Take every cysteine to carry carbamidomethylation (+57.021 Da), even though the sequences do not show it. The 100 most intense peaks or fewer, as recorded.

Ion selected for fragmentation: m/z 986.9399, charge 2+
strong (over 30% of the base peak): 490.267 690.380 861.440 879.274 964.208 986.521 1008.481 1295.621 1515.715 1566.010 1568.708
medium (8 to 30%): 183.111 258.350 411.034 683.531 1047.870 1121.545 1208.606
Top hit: no reliable match

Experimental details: organism=Homo sapiens. MS/MS acquired on Q Exactive.